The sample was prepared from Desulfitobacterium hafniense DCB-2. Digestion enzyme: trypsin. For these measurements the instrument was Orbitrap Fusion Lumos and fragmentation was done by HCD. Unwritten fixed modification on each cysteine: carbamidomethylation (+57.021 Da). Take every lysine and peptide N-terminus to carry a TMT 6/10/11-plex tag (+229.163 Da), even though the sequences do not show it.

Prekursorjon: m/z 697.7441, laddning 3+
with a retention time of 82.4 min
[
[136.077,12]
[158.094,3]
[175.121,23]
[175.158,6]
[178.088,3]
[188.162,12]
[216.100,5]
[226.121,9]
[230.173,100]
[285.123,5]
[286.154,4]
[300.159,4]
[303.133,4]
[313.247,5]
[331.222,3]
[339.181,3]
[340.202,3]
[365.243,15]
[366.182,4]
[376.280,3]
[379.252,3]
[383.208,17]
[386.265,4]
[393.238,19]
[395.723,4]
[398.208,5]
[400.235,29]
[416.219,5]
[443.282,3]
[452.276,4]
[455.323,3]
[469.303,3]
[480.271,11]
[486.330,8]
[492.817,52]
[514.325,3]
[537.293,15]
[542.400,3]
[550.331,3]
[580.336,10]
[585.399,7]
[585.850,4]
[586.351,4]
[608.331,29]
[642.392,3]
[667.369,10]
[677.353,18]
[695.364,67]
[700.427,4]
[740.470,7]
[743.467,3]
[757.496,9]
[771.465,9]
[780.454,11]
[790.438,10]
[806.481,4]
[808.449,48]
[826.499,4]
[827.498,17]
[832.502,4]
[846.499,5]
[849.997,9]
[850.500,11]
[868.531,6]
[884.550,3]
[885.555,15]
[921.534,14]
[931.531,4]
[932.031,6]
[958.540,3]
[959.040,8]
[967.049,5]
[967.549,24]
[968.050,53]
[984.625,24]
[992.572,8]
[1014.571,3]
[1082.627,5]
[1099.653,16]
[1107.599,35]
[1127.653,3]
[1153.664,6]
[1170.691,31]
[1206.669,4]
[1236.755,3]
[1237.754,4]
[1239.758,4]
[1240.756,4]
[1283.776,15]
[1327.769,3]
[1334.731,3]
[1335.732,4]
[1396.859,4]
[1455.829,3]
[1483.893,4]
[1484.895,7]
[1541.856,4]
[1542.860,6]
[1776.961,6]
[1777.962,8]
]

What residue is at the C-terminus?
Arginine, written R.

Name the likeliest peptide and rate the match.
YSGASLIADVQKPQR (0.99)

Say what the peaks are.
mz,ion
175.121,y1
400.235,y3
757.496,y4
379.252,y4++
885.555,y5
443.282,y5++
984.625,y6
492.817,y6++
1099.653,y7
550.331,y7++
1170.691,y8
585.850,y8++
1283.776,y9
642.392,y9++
1396.859,y10
1483.893,y11
806.481,y13++
849.997,y14++
393.238,b1
480.271,b2
537.293,b3
608.331,b4
695.364,b5
808.449,b6
921.534,b7
992.572,b8
1107.599,b9
1206.669,b10
1334.731,b11
846.499,b12++
158.094,y1-NH3
286.154,y2-NH3
383.208,y3-NH3
740.470,y4-NH3
868.531,y5-NH3
1082.627,y7-NH3
1153.664,y8-NH3
677.353,b5-H2O
790.438,b6-H2O
365.243,a1
452.276,a2
580.336,a4
667.369,a5
780.454,a6
216.100,internal-SGA
226.121,internal-PQ
300.159,internal-IAD
303.133,internal-SGAS
455.323,internal-KP
486.330,internal-QK
585.399,internal-VQK
700.427,internal-DVQK
136.077,imm Y
230.173,cleaved tag
586.351,y8++ iso1
850.500,y14++ iso1
1335.732,b11 iso1
1484.895,y11 iso1

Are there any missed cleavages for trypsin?
No missed cleavages.